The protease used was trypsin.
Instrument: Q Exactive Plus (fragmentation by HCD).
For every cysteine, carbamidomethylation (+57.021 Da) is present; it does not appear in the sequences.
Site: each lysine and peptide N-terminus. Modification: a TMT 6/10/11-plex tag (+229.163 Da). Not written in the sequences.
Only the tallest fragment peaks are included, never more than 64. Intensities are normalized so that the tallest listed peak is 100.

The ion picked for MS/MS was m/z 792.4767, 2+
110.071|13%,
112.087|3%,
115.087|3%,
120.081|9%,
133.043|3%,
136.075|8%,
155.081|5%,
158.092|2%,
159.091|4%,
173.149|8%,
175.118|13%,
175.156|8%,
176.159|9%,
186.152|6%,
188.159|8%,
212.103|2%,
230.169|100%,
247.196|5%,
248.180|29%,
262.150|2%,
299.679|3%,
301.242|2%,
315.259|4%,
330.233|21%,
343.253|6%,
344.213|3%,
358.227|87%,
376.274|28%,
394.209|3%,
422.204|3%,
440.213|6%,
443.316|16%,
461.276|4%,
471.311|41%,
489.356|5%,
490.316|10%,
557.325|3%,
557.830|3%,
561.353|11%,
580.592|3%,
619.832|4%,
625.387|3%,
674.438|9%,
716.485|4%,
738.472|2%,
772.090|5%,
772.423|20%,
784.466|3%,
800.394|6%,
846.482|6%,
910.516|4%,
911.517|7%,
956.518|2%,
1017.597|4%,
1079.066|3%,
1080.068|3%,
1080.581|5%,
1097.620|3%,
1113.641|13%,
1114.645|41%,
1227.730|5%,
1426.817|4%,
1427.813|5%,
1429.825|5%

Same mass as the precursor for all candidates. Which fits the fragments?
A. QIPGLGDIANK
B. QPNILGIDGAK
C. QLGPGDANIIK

A

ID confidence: 99%
Matched peaks:
230.169,tag ion
330.233,a1
358.227,b1
376.274,y1
440.213,int PGLGD
443.316,a2
471.311,b2
490.316,y2
557.325,y9++
557.830,y9++ isotope
561.353,y3
625.387,b4
674.438,y4
738.472,b5
846.482,y6
910.516,b7
1113.641,y9